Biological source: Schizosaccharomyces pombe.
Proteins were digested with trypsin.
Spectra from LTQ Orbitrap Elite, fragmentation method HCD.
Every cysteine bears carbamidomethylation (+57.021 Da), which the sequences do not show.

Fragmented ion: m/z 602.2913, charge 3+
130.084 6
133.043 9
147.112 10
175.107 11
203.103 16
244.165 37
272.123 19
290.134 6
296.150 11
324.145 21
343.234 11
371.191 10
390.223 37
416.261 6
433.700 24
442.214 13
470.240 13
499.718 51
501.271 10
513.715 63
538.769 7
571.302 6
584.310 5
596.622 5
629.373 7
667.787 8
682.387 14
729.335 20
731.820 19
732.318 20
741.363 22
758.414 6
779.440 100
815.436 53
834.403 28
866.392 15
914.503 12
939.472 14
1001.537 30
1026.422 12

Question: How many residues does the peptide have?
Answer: 14 amino acid residues.

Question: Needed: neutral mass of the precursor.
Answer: 1803.852 Da [(m/z − 1.00728) × 3].

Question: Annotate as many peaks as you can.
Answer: 147.112: y1; 343.234: y3; 682.387: y6; 779.440: y7; 390.223: y7^2; 939.472: y8; 470.240: y8^2; 538.769: y9^2; 741.363: y12^2; 834.403: y13^2; 324.145: b2; 729.335: b5; 866.392: b6; 433.700: b6^2; 1026.422: b7; 513.715: b7^2; 667.787: b10^2; 731.820: b11^2; 130.084: y1-NH3; 296.150: a2; 133.043: immonium C(cam); 732.318: b11^2 M+1

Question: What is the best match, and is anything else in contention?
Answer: HWYLEHCPPNQPVK (98%)

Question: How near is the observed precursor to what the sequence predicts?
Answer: The calculated m/z equals 602.2911; accordingly, the error equals +0.3 ppm.

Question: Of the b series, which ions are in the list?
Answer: b2, b5, b6, b7, b10 and b11.